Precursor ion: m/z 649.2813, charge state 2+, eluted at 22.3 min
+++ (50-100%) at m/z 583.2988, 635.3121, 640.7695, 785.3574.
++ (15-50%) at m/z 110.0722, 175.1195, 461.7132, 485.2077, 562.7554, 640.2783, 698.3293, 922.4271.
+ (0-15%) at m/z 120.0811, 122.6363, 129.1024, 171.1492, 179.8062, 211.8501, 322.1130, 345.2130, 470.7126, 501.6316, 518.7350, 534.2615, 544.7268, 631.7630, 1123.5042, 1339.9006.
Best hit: SSSNHSDNFFR (confidence 0.99)
Modifications: none; Chemical formula: C54H76N18O20; Calculated mass: 1296.5483 Da; Intensity explained: 68%; From protein: Phosphatidylinositol-3,5-bisphosphate 3-phosphatase MTMR14 (MTMR14, Q8NCE2); Position in protein: 516-526; Organism: Homo sapiens; Measured neutral mass: 1296.548 Da; Order taken from the database: N8-F10
Matched peaks: y1 (175.1195); y4 (583.2988); y5 (698.3293); y6 (785.3574); y7 (922.4271); y7^2+ (461.7132); y8^2+ (518.7350); y9 (1123.5042); precursor-H2O^2+ (640.2783); precursor-NH3^2+ (640.7695); imm. H (110.0722); imm. F (120.0811)

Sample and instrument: The sample was prepared from Homo sapiens. Which fragmentation method? HCD.